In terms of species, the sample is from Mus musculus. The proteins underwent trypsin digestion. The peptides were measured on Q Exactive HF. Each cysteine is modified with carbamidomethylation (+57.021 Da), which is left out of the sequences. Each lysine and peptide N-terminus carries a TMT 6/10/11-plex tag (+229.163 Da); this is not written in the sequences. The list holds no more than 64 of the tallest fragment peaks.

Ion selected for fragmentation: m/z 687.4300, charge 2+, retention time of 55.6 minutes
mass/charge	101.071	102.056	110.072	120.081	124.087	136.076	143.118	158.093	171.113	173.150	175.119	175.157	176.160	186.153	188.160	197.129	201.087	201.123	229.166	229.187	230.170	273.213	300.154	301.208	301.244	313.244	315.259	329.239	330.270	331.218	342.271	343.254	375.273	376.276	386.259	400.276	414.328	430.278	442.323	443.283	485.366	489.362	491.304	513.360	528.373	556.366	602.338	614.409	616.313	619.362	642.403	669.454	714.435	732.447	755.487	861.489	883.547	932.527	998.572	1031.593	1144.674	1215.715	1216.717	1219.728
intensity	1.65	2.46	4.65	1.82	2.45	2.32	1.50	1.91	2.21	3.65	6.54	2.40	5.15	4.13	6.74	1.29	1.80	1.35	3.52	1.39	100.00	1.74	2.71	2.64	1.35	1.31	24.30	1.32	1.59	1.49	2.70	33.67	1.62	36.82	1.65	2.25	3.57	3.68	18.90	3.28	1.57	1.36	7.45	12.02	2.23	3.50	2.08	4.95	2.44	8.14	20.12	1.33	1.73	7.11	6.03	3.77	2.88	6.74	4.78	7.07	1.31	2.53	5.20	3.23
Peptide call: IVAELQDK [0.90]
Mods: only the fixed ones; Share of listed intensity explained: 77%; Backbone bonds with an ion: 7 of 7; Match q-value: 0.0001
Ions assigned:
376.276 → y1
491.304 → y2
619.362 → y3
732.447 → y4
861.489 → y5
932.527 → y6
1031.593 → y7
343.254 → b1
442.323 → b2
513.360 → b3
642.403 → b4
755.487 → b5
883.547 → b6
998.572 → b7
602.338 → y3-17
714.435 → y4-18
315.259 → a1
414.328 → a2
485.366 → a3
614.409 → a4
143.118 → VA-28 internal
171.113 → VA internal
201.087 → AE internal
300.154 → VAE internal
101.071 → Q immonium
102.056 → E immonium
230.170 → tag ion